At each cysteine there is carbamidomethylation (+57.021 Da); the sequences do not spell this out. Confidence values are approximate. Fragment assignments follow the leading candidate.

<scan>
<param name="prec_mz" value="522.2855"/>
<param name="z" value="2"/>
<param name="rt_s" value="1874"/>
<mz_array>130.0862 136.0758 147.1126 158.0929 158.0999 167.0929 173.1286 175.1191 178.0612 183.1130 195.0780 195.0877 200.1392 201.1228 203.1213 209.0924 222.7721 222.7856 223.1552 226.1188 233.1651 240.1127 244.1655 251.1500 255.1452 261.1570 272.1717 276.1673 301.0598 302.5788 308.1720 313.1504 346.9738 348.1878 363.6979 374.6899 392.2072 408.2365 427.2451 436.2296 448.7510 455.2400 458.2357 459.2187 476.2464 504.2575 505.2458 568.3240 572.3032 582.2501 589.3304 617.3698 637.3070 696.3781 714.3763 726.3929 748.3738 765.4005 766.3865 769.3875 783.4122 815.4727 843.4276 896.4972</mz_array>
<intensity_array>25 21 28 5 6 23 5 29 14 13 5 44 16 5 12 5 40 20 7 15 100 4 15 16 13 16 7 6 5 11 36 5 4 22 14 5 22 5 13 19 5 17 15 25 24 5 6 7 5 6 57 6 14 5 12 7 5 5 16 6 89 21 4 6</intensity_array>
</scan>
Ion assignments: y1 +K (147.1126); y3 +SN (348.1878); y4 +Q (476.2464); y5 +L (589.3304); y6 +H (726.3929); y6²⁺ (363.6979); y8 +IG (896.4972); y8²⁺ (448.7510); b2 +FI (261.1570); b4 +GH (455.2400); b5 +L (568.3240); b6 +Q (696.3781); b7 +S (783.4122); b7²⁺ (392.2072); y1-NH3 (130.0862); y4-H2O (458.2357); y4-NH3 (459.2187); y5-NH3 (572.3032); b7-H2O (765.4005); b7-NH3 (766.3865); a2 (233.1651); a4 (427.2451); int(GH-CO) (167.0929); int(GH) (195.0877); int(HL-CO) (223.1552); int(HL) (251.1500); int(IGH) (308.1720); int(GHLQ) (436.2296)
Rank 1: FIGHLQSNK
Certainty: 99%
Close rivals: -
PTMs: none | Chemical formula: C47H74N14O13 | Calculated mass: 1042.5560 Da | Share of listed intensity explained: 64% | Bond coverage: 8 of 8 | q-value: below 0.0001

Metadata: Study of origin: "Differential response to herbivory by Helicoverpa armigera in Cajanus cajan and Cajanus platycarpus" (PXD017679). Species of origin: Cajanus cajan. Leaf protein extraction, FASP digestion with trypsin, C18 stage-tip cleanup, LC-MS/MS on Q Exactive HF. Digestion protease: trypsin. Data were collected on Q Exactive HF.